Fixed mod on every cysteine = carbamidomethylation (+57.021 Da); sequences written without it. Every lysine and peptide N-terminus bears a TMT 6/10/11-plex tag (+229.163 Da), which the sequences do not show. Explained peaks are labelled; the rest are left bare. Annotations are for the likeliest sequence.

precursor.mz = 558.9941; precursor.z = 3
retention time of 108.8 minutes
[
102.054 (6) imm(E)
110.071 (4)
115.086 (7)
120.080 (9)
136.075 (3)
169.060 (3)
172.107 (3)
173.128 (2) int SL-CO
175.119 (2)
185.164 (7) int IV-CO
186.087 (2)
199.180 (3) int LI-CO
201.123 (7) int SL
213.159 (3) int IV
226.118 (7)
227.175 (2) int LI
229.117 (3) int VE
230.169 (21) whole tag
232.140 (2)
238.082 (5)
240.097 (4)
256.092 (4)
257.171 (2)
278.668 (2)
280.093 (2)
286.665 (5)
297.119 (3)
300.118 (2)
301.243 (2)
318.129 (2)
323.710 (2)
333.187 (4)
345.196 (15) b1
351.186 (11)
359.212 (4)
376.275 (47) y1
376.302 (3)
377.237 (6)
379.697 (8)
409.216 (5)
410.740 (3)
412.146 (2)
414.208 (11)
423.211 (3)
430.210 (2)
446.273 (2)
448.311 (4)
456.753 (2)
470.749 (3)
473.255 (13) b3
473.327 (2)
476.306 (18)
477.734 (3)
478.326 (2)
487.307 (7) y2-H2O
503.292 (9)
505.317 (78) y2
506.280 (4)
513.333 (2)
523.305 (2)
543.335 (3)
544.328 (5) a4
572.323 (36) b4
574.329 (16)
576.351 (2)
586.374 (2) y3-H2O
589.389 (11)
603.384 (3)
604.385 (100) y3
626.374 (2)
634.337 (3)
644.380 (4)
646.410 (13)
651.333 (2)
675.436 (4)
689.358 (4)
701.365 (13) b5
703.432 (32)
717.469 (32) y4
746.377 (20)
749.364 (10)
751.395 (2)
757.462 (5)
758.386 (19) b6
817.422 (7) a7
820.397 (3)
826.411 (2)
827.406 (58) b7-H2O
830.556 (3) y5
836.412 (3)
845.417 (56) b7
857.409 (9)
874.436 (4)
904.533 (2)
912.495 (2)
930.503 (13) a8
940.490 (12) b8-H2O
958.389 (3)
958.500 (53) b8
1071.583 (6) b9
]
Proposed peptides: {"N(deam)AGVEGSLIVEK": "99%"}
Formula: C68[13C]8H129N15[15N]2O24; Theoretical neutral mass: 1673.9605 Da; Precursor mass error: -0.0 ppm; Explained intensity: 64%; Cleavages seen: 10 of 11; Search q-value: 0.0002; From protein: 60 kDa heat shock protein, mitochondrial (A0ABI7YC12); Species: Felis catus; Measured neutral mass: 1673.960 Da; Order taken from the database: A2-G3

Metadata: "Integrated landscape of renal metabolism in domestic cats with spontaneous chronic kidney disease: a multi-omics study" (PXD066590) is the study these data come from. The sample derives from Felis catus. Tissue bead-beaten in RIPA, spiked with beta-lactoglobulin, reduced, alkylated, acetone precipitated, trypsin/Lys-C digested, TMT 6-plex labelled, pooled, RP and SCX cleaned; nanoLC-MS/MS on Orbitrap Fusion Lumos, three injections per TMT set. The sample: material: kidney cortex. Proteins were cut into peptides with trypsin. MS used: Orbitrap Fusion Lumos.